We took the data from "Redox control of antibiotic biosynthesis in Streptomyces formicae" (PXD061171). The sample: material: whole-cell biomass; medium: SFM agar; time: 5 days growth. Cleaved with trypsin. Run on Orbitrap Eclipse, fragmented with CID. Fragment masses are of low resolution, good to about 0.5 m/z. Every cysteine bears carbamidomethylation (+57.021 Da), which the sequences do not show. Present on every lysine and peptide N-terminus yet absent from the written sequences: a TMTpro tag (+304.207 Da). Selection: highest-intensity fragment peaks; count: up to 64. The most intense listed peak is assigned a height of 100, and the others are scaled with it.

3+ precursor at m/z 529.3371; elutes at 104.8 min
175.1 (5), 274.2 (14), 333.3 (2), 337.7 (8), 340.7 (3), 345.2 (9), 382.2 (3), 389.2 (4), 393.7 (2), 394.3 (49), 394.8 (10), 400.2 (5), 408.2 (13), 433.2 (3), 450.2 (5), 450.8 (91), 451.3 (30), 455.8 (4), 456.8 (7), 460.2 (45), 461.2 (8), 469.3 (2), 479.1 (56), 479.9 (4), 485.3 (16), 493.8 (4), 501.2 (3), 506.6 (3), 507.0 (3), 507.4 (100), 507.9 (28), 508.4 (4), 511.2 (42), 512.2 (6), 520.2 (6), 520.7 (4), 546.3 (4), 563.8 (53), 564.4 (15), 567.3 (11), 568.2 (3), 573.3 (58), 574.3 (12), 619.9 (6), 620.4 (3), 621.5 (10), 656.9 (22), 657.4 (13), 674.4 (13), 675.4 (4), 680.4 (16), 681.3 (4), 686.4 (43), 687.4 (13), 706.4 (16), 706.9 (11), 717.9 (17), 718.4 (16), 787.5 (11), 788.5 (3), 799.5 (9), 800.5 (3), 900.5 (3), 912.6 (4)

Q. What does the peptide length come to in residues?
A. The peptide has 12 residues.

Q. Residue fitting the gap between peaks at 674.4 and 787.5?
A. Measured gap 113.1 versus residue mass 113.1: a match to leucine or isoleucine (L/I).

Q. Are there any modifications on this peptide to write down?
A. No, nothing to report.

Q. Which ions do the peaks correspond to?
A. y1+ = 175.1; y2+ = 274.2; b4++ = 337.7; y3+ = 345.2; b5++ = 394.3; y7++ = 400.2; b2+ = 433.2; b6++ = 450.8; y8++ = 456.8; y4+ = 460.2; y4+ isotope = 461.2; b7++ = 507.4; b3+ = 546.3; b8++ = 563.8; y5+ = 573.3; y5+ isotope = 574.3; b9++ = 621.5; b10++ = 656.9; b4+ = 674.4; b4+ isotope = 675.4; y6+ = 686.4; y6+ isotope = 687.4; b11++ = 706.4; b5+ = 787.5; b5+ isotope = 788.5; y7+ = 799.5; y7+ isotope = 800.5; b6+ = 900.5; y8+ = 912.6

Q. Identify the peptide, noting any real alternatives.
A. GALQLLLLDAVR
Probability correct: 0.99